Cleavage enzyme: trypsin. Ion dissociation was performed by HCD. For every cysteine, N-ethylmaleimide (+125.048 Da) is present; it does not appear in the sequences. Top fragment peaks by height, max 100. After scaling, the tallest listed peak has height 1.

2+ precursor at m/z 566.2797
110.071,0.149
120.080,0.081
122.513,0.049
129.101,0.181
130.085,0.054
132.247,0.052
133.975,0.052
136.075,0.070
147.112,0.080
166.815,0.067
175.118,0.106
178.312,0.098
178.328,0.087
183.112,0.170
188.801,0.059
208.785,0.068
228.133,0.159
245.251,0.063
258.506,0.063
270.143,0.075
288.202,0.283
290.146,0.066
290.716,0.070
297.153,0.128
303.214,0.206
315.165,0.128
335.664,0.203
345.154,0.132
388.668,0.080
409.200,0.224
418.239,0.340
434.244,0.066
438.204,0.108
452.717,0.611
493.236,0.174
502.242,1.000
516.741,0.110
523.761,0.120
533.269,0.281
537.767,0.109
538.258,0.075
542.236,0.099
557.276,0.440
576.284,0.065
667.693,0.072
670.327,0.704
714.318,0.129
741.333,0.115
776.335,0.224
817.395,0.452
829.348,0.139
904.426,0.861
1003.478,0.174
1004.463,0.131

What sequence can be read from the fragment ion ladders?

Since the precursor at m/z 566.2797 has charge 2+, its neutral mass is 1130.545 Da.

Beginning at water plus a proton (19.018), read the y ions from the C-terminus:
y1 147.112: +128.094 = K
y2 303.214: +156.102 = R
y3 418.239: +115.025 = D
y4 533.269: +115.030 = D
y5 670.327: +137.058 = H
y6 817.395: +147.068 = F
y7 904.426: +87.031 = S
y8 1003.478: +99.052 = V
How far from the last y ion to MH+? 128.07 = a gap that could be Q, or A + G

Starting from a proton (1.007), the b series reads from the N-terminus:
b? 228.133: +227.126 = a gap that could be A + R, or L/I + N, or Q + V
b? 315.165: +87.032 = S
b? 714.318: +399.153 = a gap, left open
b? 829.348: +115.030 = D
What is left from the last b ion to MH+ less water: 284.19 = a gap that could be K + R

Combined: <128.07>VSFHDDRK. These steps give only the mass of each gap.

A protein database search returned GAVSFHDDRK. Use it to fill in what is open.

GA accounts for the 128.07 gap (calc. 128.059).
The whole peptide comes to 1130.547 Da, against 1130.545 measured.

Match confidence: confident, 99%
Peak labels:
H immonium	110.07
F immonium	120.08
y1-18	129.10
y1-17	130.09
y1	147.11
b3	228.13
b4-18	297.15
y2	303.21
b4	315.17
y5^2	335.66
y6^2	409.20
y3	418.24
y7^2	452.72
y8^2	502.24
y4	533.27
y9^2	537.77
p-18^2	557.28
y5	670.33
b7	714.32
y6	817.40
b8	829.35
y7	904.43
y8	1003.48